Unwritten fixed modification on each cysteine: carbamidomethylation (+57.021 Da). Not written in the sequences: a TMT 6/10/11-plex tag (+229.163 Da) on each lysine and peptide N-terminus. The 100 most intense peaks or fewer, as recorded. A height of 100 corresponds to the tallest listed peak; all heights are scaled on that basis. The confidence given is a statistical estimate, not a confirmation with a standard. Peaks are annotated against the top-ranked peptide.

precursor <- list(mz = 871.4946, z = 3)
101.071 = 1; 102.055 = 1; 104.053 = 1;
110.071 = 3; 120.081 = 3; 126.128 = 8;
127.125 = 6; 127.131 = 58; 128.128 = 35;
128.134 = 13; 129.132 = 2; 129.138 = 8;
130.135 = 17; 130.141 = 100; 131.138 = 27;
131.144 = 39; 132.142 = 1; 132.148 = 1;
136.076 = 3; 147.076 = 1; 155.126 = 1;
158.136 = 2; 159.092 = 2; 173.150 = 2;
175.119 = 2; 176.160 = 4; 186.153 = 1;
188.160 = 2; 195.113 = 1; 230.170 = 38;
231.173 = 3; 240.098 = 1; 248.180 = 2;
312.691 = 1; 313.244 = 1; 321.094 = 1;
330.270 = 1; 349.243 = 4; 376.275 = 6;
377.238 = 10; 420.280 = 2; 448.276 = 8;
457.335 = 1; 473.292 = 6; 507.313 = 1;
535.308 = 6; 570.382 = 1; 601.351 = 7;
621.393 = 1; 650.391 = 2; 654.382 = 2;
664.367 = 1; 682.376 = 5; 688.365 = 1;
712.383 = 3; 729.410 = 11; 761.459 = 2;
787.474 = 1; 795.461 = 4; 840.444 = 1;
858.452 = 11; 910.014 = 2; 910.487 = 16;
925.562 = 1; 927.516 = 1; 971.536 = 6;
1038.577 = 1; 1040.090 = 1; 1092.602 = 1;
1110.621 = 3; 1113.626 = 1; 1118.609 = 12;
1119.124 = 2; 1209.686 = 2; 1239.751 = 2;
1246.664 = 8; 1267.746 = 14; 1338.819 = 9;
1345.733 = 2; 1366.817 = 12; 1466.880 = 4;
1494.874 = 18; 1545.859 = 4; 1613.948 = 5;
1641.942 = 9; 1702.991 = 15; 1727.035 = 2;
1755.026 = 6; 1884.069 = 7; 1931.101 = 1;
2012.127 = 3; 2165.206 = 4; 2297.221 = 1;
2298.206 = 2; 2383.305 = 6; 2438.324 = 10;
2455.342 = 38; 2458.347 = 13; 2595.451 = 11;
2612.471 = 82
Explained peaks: 376.275 y1 +K, 473.292 y2 +N[Ammonia-loss], 601.351 y3 +Q, 729.410 y4 +Q, 858.452 y5 +E, 971.536 y6 +L, 1118.609 y7 +F, 1246.664 y8 +Q, 1345.733 y9 +V, 1702.991 y10 +K, 1931.101 y12 +ID, 2165.206 y14 +SF, 377.238 b1 +F, 448.276 b2 +A, 535.308 b3 +S, 682.376 b4 +F, 795.461 b5 +I, 910.487 b6 +D, 1267.746 b7 +K, 1366.817 b8 +V, 1494.874 b9 +Q, 1641.942 b10 +F, 1755.026 b11 +L, 1884.069 b12 +E, 2012.127 b13 +Q, 712.383 y4-17, 840.444 y5-18, 664.367 b4-18, 349.243 a1, 420.280 a2, 507.313 a3, 654.382 a4, 1239.751 a7, 1338.819 a8, 1466.880 a9, 1613.948 a10, 1727.035 a11, 2612.471 prec, 457.335 KV internal, 101.071 imm Q, 102.055 imm E, 120.081 imm F, 230.170 whole tag, 126.128 reporter ion, 127.125 reporter ion, 127.131 reporter ion, 128.128 reporter ion, 128.134 reporter ion, 129.132 reporter ion, 129.138 reporter ion, 130.135 reporter ion, 130.141 reporter ion, 131.138 reporter ion, 131.144 reporter ion, 132.142 reporter ion iso1, 132.148 reporter ion iso1, 231.173 whole tag iso1
Call: FASFIDKVQFLEQQN[Ammonia-loss]K
Estimated confidence: likely
Close rivals: none found
Measured neutral mass: 2611.462 Da

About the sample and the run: The sample was prepared from Homo sapiens. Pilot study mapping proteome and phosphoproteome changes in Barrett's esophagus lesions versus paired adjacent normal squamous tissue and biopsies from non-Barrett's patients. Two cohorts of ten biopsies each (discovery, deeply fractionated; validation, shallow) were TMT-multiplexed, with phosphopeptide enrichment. The sample: material: esophageal biopsy; multiplexed: Barrett's esophagus, paired adjacent normal and non-Barrett's control biopsies. Proteolytic enzyme: trypsin. Mass spectrometer used: Q Exactive HF-X. Processing: isotope clusters collapsed and converted to charge 1; other peaks left as measured.